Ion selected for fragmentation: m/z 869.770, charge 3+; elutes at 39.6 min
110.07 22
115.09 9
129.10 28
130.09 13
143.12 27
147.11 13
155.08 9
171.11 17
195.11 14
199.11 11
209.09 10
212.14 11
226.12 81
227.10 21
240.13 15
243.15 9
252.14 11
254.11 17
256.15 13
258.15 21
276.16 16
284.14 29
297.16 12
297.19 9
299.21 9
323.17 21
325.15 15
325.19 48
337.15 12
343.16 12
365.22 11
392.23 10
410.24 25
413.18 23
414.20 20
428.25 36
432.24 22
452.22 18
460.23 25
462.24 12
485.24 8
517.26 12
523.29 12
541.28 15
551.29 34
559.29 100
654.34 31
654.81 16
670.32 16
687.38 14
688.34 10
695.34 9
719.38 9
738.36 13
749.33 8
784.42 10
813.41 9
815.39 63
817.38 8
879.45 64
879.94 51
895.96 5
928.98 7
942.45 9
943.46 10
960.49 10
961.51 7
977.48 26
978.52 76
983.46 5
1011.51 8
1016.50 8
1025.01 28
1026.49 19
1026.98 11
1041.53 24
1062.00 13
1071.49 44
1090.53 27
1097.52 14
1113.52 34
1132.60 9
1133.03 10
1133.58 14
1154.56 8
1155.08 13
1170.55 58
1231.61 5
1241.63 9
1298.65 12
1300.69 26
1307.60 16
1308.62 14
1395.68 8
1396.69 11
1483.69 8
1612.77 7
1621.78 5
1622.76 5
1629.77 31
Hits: {"KGLEPEPQVPGPAHGPAQEEPWEK": "near certain, 99%"}
Modifications: none
Chemical formula: C117H175N31O37
Theoretical neutral mass: 2606.2765 Da
Species: Homo sapiens
What each peak is: 559.29 y4 | 226.12 internal PQ | 978.52 b9 | 879.45 b8 | 815.39 y15^2+ | 1170.55 y10 | 325.19 internal PQV | 428.25 b4 | 1113.52 y9 | 551.29 internal PEPQV | 1629.77 y15 | 654.34 b6 | 284.14 internal PW | 1025.01 b20^2+ | 129.10 y1-18 | 143.12 internal GL-28 | 1090.53 y20^2+ | 977.48 y18^2+ | 1300.69 b13 | 460.23 internal PGPAH | 410.24 b4-18 | 413.18 internal EPW | 110.07 imm(H) | 227.10 internal EP | 323.17 internal PGPA | 258.15 y2-18 | 452.22 internal PEPQ | 171.11 internal GL | 670.32 y5-18 | 276.16 y2 | 1307.60 y11 | 541.28 y4-18 | 130.09 y1-17 | 256.15 internal PW-28 | 738.36 y13^2+ | 147.11 y1 | 297.16 internal PAQ | 517.26 internal PGPAHG | 462.24 y3 | 252.14 internal PGP | 199.11 internal EP-28 | 688.34 y5 | 960.49 b19^2+ | 209.09 internal EP-18 | 155.08 internal PG | 299.21 b3 | 719.38 b14^2+ | 1132.60 b11 | 1016.50 b20-17^2+ | 817.38 y6 | 961.51 b9-17 | 895.96 b18^2+

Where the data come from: Biological source: Homo sapiens. Precursors were fragmented using HCD.